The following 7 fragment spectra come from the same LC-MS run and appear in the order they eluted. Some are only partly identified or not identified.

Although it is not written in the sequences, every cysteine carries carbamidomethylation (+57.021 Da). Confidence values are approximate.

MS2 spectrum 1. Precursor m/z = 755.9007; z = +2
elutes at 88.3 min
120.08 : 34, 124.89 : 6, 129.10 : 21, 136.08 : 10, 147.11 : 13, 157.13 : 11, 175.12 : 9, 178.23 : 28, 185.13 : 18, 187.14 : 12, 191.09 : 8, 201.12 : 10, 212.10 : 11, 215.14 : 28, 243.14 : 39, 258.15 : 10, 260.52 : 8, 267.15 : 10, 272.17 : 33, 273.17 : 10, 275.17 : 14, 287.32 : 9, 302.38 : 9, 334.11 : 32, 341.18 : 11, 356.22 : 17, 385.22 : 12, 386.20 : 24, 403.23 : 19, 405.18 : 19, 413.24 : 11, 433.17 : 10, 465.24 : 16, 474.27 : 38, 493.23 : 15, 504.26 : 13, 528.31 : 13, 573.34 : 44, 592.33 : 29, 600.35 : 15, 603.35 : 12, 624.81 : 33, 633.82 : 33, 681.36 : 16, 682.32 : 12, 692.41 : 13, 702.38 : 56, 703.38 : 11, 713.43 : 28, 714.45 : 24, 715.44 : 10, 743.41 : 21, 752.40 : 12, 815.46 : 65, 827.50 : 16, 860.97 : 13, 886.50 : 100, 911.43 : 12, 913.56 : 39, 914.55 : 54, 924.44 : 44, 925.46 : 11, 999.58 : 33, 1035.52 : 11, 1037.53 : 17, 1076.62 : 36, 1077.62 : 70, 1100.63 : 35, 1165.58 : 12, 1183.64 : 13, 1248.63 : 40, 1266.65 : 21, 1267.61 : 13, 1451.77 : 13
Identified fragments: [(136.08, "imm(Y)"), (175.12, "y1"), (191.09, "a2"), (272.17, "y2"), (334.11, "b3"), (405.18, "a4"), (433.17, "b4"), (600.35, "y5"), (713.43, "y6"), (913.56, "y8"), (1076.62, "y9"), (1077.62, "y9 isotope")]
Rank 1: MSDVYSILQSIPR at M+2 - high, 85%
Calculated mass: 1507.7705 Da; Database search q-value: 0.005; Measured neutral mass: 1509.787 Da (M+2 peak); Residues the ladder does not order: M1-D3, S6-I7, Q9-I11

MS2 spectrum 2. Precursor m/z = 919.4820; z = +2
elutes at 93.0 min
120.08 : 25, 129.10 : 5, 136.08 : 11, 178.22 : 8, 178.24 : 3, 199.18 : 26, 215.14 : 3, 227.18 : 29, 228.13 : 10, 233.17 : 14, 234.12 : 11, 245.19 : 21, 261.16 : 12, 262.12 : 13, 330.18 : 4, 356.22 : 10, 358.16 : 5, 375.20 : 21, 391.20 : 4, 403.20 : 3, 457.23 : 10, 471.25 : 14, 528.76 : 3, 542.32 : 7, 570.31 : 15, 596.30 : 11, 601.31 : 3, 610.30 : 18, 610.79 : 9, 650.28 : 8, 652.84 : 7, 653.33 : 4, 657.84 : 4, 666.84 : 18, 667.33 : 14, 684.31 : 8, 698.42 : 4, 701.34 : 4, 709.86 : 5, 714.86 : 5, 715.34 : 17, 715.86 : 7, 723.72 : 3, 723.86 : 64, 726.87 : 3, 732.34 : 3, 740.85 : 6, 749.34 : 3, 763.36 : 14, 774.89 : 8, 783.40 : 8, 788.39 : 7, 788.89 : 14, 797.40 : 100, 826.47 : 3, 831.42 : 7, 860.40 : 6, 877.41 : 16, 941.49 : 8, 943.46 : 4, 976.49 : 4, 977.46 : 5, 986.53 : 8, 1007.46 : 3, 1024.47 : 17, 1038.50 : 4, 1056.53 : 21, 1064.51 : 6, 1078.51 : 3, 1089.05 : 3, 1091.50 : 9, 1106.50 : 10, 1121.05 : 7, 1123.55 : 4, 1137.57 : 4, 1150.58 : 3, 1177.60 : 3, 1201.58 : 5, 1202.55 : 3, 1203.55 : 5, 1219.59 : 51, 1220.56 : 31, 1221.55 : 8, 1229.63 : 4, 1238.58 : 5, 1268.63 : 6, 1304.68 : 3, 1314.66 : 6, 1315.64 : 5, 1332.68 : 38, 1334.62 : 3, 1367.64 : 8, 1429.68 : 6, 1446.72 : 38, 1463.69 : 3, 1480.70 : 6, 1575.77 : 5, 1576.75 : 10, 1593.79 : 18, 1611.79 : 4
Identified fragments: [(120.08, "imm(F)"), (136.08, "imm(Y)"), (199.18, "a2"), (227.18, "b2"), (228.13, "LN internal"), (233.17, "FI-CO internal"), (234.12, "NF-CO internal"), (245.19, "y2"), (261.16, "FI internal"), (262.12, "NF internal"), (356.22, "b3"), (358.16, "LED internal"), (375.20, "LNF internal"), (391.20, "YLN internal"), (457.23, "LEDV internal"), (471.25, "b4"), (528.76, "b9++"), (542.32, "a5"), (570.31, "b5"), (610.30, "b10++"), (657.84, "b11-H2O++"), (666.84, "b11++"), (698.42, "b6"), (714.86, "b12-H2O++"), (715.34, "b12-NH3++"), (723.86, "b12++"), (788.39, "b13-H2O++"), (788.89, "b13-NH3++"), (797.40, "b13++"), (826.47, "b7"), (941.49, "b8"), (1038.50, "b9-H2O"), (1056.53, "b9"), (1123.55, "y9-NH3"), (1201.58, "b10-H2O"), (1202.55, "b10-NH3"), (1219.59, "b10"), (1304.68, "a11"), (1314.66, "b11-H2O"), (1315.64, "b11-NH3"), (1332.68, "b11"), (1429.68, "b12-NH3"), (1446.72, "b12"), (1575.77, "b13-H2O"), (1576.75, "b13-NH3"), (1593.79, "b13"), (1611.79, "y13")]
Rank 1: ILEDVKQDDYLNFIL - very high, 99%
Calculated mass: 1836.9509 Da; Precursor error: -0.8 ppm; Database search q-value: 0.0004; Measured neutral mass: 1836.949 Da; Residues the ladder does not order: none

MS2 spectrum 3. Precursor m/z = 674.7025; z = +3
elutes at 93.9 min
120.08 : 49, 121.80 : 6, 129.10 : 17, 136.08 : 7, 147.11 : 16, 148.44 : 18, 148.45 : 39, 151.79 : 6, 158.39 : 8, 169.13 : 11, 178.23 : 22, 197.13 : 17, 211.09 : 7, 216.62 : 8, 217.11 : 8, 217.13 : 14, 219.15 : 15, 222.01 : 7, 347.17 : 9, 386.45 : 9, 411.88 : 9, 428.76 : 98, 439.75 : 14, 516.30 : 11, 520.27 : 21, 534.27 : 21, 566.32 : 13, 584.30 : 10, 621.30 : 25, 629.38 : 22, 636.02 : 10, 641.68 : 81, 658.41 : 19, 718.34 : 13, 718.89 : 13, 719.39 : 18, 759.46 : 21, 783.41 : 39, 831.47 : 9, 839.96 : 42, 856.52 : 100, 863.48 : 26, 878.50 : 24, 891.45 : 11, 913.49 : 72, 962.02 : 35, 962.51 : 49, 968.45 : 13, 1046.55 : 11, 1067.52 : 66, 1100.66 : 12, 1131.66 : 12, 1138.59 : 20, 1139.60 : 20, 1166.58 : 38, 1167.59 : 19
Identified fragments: -
Rank 1: unassigned
Measured neutral mass: 2021.086 Da

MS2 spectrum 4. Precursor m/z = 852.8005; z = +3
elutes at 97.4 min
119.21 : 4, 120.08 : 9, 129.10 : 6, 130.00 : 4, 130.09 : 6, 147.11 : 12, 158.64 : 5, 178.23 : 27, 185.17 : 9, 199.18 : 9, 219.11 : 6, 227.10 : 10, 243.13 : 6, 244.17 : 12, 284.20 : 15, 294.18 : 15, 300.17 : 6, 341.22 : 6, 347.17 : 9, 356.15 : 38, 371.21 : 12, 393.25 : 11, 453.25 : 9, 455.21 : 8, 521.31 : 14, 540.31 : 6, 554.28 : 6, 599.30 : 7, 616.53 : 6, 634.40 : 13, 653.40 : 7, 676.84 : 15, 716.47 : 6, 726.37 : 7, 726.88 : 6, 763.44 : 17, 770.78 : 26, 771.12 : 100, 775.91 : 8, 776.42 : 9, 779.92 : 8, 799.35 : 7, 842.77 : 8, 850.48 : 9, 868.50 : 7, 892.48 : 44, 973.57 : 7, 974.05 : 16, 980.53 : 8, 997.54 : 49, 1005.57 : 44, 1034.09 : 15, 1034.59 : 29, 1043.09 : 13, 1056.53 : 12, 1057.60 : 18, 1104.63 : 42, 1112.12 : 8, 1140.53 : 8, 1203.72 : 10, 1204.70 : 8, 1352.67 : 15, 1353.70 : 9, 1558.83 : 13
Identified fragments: [(120.08, "imm(F)"), (129.10, "y1-H2O"), (130.09, "y1-NH3"), (147.11, "y1"), (185.17, "a2"), (227.10, "EP internal"), (243.13, "LE internal"), (284.20, "b3"), (294.18, "y2"), (341.22, "LQV internal"), (356.15, "EPE internal"), (393.25, "y3"), (455.21, "PEEV internal"), (521.31, "y4"), (554.28, "PEEVV internal"), (634.40, "y5"), (653.40, "b7"), (763.44, "y6"), (779.92, "y13++"), (850.48, "b10-H2O"), (868.50, "b10"), (892.48, "y7"), (997.54, "b11"), (1005.57, "y8"), (1104.63, "y9"), (1203.72, "y10"), (1352.67, "b14"), (1558.83, "y13")]
Rank 1: VIALQGAGSAEPEEVVLEELQVFK at M+1 - high, 90%
Calculated mass: 2554.3530 Da; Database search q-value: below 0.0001; Measured neutral mass: 2555.380 Da (M+1 peak); Residues the ladder does not order: V1-A3, L4-A7, G8-A10, P12-E14

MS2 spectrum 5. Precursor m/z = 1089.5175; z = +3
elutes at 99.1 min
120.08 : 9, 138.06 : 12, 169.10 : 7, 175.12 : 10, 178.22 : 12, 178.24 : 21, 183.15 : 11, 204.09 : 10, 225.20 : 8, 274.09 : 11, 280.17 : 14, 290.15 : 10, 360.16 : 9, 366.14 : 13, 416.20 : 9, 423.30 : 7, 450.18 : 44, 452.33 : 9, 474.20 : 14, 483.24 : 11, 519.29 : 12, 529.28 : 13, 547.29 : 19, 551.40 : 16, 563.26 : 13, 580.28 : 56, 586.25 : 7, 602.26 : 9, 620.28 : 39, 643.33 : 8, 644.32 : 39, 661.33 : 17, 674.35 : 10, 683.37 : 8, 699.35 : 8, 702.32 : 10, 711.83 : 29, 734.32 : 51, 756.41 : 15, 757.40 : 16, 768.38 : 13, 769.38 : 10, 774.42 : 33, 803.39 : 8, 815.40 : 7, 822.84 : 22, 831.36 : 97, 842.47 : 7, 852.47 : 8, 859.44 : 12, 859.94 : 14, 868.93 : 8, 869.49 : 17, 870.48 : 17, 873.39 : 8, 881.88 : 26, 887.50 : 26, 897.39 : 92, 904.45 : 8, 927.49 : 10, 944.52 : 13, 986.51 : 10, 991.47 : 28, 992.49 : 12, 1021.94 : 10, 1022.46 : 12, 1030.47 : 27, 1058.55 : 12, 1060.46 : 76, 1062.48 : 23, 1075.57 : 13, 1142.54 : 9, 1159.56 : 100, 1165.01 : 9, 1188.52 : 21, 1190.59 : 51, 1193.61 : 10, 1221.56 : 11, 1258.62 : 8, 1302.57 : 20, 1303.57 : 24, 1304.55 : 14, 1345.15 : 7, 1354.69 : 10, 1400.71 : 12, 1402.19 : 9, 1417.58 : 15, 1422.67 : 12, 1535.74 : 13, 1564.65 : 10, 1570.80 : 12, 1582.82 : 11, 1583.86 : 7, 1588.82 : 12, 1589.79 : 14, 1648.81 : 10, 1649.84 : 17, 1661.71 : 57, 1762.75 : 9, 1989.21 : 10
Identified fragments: [(120.08, "imm(F)"), (175.12, "y1"), (290.15, "y2"), (360.16, "PFD internal"), (416.20, "b5-H2O"), (450.18, "y3"), (474.20, "PFDN internal"), (519.29, "a6"), (529.28, "b6-H2O"), (547.29, "b6"), (563.26, "y4"), (586.25, "y9-NH3++"), (602.26, "PFDNQ internal"), (620.28, "y5"), (643.33, "b7-H2O"), (661.33, "b7"), (734.32, "y6"), (756.41, "b8-H2O"), (757.40, "b8-NH3"), (774.42, "b8"), (822.84, "y13-NH3++"), (831.36, "y13++"), (869.49, "b9-H2O"), (870.48, "b9-NH3"), (881.88, "y14++"), (887.50, "b9"), (897.39, "y7"), (927.49, "b10-NH3"), (944.52, "b10"), (1021.94, "y17-NH3++"), (1030.47, "y17++"), (1060.46, "y8"), (1188.52, "y9"), (1302.57, "y10"), (1303.57, "y10 isotope"), (1417.58, "y11"), (1564.65, "y12"), (1661.71, "y13"), (1762.75, "y14")]
Rank 1: TAGFGINILGM(ox)DPLSTPFDNQYYNGLCDR at M+1 - moderate, 70%; TAGFGINILGMDP(ox)LSTPFDNQYYNGLCDR at M+1 - very low, 20%
Too few site-determining ions to place the modification firmly.
Measured neutral mass: 3265.531 Da (M+1 peak)

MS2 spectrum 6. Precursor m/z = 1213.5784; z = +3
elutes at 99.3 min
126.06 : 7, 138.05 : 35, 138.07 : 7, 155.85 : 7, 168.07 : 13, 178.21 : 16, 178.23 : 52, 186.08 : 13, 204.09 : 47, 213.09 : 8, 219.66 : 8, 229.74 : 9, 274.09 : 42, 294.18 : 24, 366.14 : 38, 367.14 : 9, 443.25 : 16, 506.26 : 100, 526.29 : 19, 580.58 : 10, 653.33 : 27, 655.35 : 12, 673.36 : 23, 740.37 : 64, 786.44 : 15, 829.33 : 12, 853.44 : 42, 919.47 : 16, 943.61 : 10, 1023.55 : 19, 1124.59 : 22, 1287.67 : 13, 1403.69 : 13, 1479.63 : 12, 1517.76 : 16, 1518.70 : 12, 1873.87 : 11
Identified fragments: [(213.09, "b2-H2O"), (294.18, "y2"), (443.25, "b4"), (506.26, "y4"), (526.29, "b5-H2O"), (653.33, "y5"), (673.36, "b6-H2O"), (740.37, "y6"), (786.44, "b7-H2O"), (853.44, "y7"), (919.47, "b8"), (1023.55, "y9"), (1124.59, "y10"), (1287.67, "y11"), (1517.76, "b14"), (1873.87, "y16")]
Rank 1: ETVLTFIDPEGSEVDMVEENDYTGIISFPDFK at M+2 - high, 85%
Calculated mass: 3635.6753 Da; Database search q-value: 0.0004; Measured neutral mass: 3637.713 Da (M+2 peak); Residues the ladder does not order: E1-L4, T5-D8, P9-V14, D15-M16, V17-D21, G24-I25, P29-D30, F31-K32

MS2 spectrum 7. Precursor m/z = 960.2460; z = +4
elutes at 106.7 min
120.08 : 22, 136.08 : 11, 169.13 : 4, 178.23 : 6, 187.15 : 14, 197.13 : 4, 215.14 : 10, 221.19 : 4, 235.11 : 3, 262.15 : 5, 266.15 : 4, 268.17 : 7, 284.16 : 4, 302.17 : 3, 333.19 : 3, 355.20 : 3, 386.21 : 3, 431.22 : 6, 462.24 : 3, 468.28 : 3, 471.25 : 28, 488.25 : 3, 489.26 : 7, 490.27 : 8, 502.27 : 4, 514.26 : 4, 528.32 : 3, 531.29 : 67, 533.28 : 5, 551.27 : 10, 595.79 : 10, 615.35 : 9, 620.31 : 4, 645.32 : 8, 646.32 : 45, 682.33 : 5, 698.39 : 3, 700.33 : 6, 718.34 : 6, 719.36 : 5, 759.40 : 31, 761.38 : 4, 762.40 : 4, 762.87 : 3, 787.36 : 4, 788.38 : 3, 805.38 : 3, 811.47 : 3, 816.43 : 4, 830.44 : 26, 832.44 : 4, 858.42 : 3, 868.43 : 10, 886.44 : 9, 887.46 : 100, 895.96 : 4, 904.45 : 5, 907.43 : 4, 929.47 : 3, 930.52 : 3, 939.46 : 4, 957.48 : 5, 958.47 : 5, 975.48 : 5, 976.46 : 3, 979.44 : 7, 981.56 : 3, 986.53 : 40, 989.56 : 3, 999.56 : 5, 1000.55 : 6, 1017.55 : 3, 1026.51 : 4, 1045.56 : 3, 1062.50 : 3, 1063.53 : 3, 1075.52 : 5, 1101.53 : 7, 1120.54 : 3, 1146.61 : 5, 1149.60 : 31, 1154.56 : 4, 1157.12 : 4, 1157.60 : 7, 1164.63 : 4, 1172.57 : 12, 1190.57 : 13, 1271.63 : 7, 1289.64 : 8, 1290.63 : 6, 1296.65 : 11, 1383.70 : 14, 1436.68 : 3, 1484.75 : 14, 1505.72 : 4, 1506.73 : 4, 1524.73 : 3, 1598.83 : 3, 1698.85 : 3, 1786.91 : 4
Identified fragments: [(120.08, "imm(F)"), (136.08, "imm(Y)"), (187.15, "a2"), (197.13, "b2-H2O"), (215.14, "b2"), (235.11, "FS internal"), (262.15, "y2"), (266.15, "y5++"), (268.17, "PVA internal"), (284.16, "b3-H2O"), (302.17, "b3"), (333.19, "y3"), (355.20, "SPVA internal"), (514.26, "b5-H2O"), (528.32, "PVALF internal"), (531.29, "y5"), (615.35, "PVALFS internal"), (646.32, "y6"), (700.33, "b6-H2O"), (718.34, "b6"), (759.40, "y7"), (787.36, "b7-H2O"), (805.38, "b7"), (830.44, "y8"), (886.44, "b8-H2O"), (887.46, "y9"), (904.45, "b8"), (957.48, "b9-H2O"), (958.47, "y18-NH3++"), (975.48, "b9"), (986.53, "y10"), (1062.50, "b10"), (1101.53, "b11-H2O"), (1149.60, "y11"), (1157.12, "y22++"), (1172.57, "b12-H2O"), (1190.57, "b12"), (1271.63, "b13-H2O"), (1289.64, "b13"), (1296.65, "y12"), (1383.70, "y13"), (1436.68, "b14"), (1484.75, "y14"), (1505.72, "b15-H2O"), (1506.73, "b15-H2O isotope"), (1698.85, "y16")]
Rank 1: TLSETWSVASGAVFSPVALFSTLTSFYVGALDPTASR at M+2 - very high, 99%
Calculated mass: 3834.9356 Da; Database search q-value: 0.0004; Measured neutral mass: 3836.955 Da (M+2 peak); Residues the ladder does not order: T1-L2, E4-W6, G11-A12, P16-S21, T22-L23, P33-T34, S36-R37

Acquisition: Digestion was done with trypsin. Fragmentation: HCD; instrument: Orbitrap Fusion Lumos.